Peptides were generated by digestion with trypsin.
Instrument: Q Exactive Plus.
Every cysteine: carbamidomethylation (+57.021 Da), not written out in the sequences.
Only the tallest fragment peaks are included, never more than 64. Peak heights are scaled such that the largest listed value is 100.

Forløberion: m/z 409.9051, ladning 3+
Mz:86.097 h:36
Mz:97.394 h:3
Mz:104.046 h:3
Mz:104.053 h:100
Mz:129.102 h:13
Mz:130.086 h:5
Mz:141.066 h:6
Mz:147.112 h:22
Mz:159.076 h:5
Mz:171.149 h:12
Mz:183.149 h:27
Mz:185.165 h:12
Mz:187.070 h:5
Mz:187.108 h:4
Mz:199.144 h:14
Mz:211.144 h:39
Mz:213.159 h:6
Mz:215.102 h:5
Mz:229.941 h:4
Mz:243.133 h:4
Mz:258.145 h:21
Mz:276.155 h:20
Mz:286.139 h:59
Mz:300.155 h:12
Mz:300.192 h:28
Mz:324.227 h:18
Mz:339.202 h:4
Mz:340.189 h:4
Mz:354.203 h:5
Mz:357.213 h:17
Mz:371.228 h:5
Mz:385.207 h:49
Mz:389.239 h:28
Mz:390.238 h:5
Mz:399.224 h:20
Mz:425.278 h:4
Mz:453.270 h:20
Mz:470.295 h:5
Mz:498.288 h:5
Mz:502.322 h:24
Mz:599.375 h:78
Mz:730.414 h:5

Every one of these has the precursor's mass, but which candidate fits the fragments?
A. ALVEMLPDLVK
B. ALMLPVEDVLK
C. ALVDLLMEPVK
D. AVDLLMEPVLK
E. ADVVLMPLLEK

E
Matching b and y ions: 1 for A, 1 for B, 2 for C, 3 for D and 11 for E.

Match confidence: very high
Peak labels:
  86.097 Imm-L/I
  104.053 Imm-M
  129.102 y(1)-H2O
  130.086 y(1)-NH3
  147.112 y(1)
  159.076 a(2)
  171.149 internal VV-CO
  183.149 internal PL-CO
  185.165 internal VL-CO
  187.070 b(2)
  187.108 internal DV-CO
  199.144 internal VV
  211.144 internal PL
  213.159 internal VL
  215.102 internal DV
  243.133 internal LE
  258.145 a(3)
  276.155 y(2)
  286.139 b(3)
  300.192 y(5)^2+
  324.227 internal PLL
  357.213 a(4)
  371.228 y(3)-H2O
  385.207 b(4)
  389.239 y(3)
  453.270 internal PLLE
  470.295 a(5)
  498.288 b(5)
  502.322 y(4)
  599.375 y(5)
  730.414 y(6)